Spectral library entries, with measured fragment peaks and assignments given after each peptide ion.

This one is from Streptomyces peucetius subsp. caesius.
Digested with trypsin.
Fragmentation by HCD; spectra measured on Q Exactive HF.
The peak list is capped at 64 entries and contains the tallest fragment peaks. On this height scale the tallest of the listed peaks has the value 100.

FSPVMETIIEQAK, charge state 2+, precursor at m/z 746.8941
110.072 8; 115.087 5; 120.081 33 immonium F; 129.103 13 y1-H2O; 130.086 6 y1-NH3; 136.076 5; 147.113 7 y1; 157.098 5 internal SP-CO; 159.078 4; 159.091 15
162.092 10; 169.134 100 internal PV-CO; 171.150 5; 175.119 6; 183.150 5; 185.092 4 internal SP; 187.145 6 internal TI-CO; 197.129 57 internal PV; 201.123 4 y2-NH3; 207.113 17 a2
213.125 4; 215.139 4 internal TI; 218.151 8 y2; 226.119 10; 235.107 4 b2; 240.096 4; 258.145 9; 261.091 5 internal ME; 284.160 5 internal SPV; 289.156 4
301.516 8; 314.149 9 b3-H2O; 328.168 6 internal PVM; 329.182 9 y3-NH3; 344.128 6 internal MET-H2O; 346.210 10 y3; 362.139 4 internal MET; 371.192 5 internal IEQ; 374.118 5; 429.216 5
431.230 5 b4; 457.225 9; 475.252 15 y4; 509.247 4; 540.253 6; 558.262 5 internal PVMET; 562.274 4 b5; 588.337 20 y5; 629.839 9 y11^2+; 653.334 6
671.348 6 internal PVMETI; 701.420 14 y6; 794.368 6; 802.469 24 y7; 893.452 4; 913.493 6 y8-H2O; 931.510 30 y8; 1007.477 5; 1015.444 4; 1062.552 58 y9
1122.511 5; 1161.618 17 y10; 1235.604 6; 1258.665 8 y11
Estimated confidence: 99%

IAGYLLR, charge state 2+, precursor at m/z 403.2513
69.071 5; 70.066 14; 72.081 20; 74.061 1; 76.100 1; 84.081 3; 86.097 100 immonium L/I; 87.524 2; 88.040 2; 110.072 4
112.087 3 immonium R-NH3; 115.087 2; 120.081 14; 123.117 3; 129.102 5; 130.066 2; 130.086 2; 136.076 9 immonium Y; 137.566 2; 143.118 3
147.114 2; 148.076 2; 155.081 2; 157.134 28 a2; 158.092 3 y1-NH3; 159.091 8; 165.101 2; 170.061 2; 175.119 29 y1; 185.128 10 b2
187.107 2; 193.098 8; 201.124 2; 202.107 3; 216.123 2; 271.176 3 y2-NH3; 272.162 1; 288.203 4 y2; 301.518 8; 306.697 2
329.154 2; 329.191 8; 334.176 3 internal GYL; 345.224 2; 373.724 2; 374.217 2; 384.260 2 y3-NH3; 401.287 4 y3; 405.214 2 b4; 473.282 3
479.265 2; 590.298 2; 620.352 2; 621.369 11 y5; 692.410 8 y6; 784.503 2; 814.719 2
Estimated confidence: 85%
Alternative assignments: LAGYLLR (10%)

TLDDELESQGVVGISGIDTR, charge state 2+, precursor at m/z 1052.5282
175.119 22 y1; 187.144 24 a2; 197.129 5 b2-H2O; 201.124 4 internal IS; 215.139 14 b2; 217.082 4 internal ES; 225.124 4 internal EL-H2O; 225.690 4; 231.061 5 internal DD; 243.134 8 internal EL
245.077 9 internal DE; 276.167 100 y2; 282.181 5; 312.160 4; 322.188 11; 329.193 6; 330.166 9 b3; 344.144 5 internal LDD; 351.204 5; 360.104 14 internal DDE
369.215 7; 391.193 13 y3; 427.184 6 b4-H2O; 443.139 5; 445.193 9 b4; 473.188 11 internal LDDE; 538.216 5; 556.225 15 b5-H2O; 561.299 14 y5; 574.240 12 b5
595.298 6; 648.333 42 y6; 669.312 8 b6-H2O; 671.419 17; 687.320 4 b6; 725.424 3; 761.414 7 y7; 798.355 5 b7-H2O; 816.357 4 b7; 818.438 58 y8
820.438 5; 917.506 46 y9; 932.477 34; 1016.570 10 y10; 1035.584 8; 1036.573 9; 1044.510 5; 1047.503 4; 1070.456 4 b10-H2O; 1073.594 48 y11
1088.475 5 b10; 1172.613 5; 1184.629 6 y12-NH3; 1201.648 14 y12; 1288.688 38 y13; 1378.691 5; 1399.717 4 y14-H2O; 1405.649 9; 1417.733 26 y14; 1476.686 11
1477.680 11; 1530.818 10 y15; 1531.794 7; 1604.776 6
Estimated confidence: 99%

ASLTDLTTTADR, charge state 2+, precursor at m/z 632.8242
101.071 15; 102.055 13; 104.053 28; 110.072 27; 112.087 18 immonium R-NH3; 120.081 86; 129.103 78; 136.076 25; 143.118 29; 147.113 35
160.079 20; 169.097 13; 173.129 78; 175.119 100 y1; 186.124 16; 197.129 15; 201.123 81; 205.100 17; 212.104 18; 215.140 38
217.082 14; 224.676 18; 224.702 17; 243.134 39; 244.166 21 a3; 254.150 37 b3-H2O; 258.147 22; 259.146 17; 276.166 50; 283.177 29
311.171 26; 314.207 17; 316.151 15; 330.114 14; 330.165 13 internal LTD; 348.123 24; 350.118 13; 389.241 18; 563.278 46 y5; 614.358 40
619.303 15; 620.299 20; 644.300 28; 655.303 13; 664.327 72 y6; 686.359 76; 702.415 15; 703.414 22; 736.327 17; 777.410 54 y7
784.383 17; 812.392 38; 816.508 16; 817.500 16; 836.378 23; 837.376 27; 841.367 43; 892.439 73 y8; 899.488 13; 940.424 13
950.462 16; 959.457 18; 993.482 62 y9; 996.522 29
Estimated confidence: 99%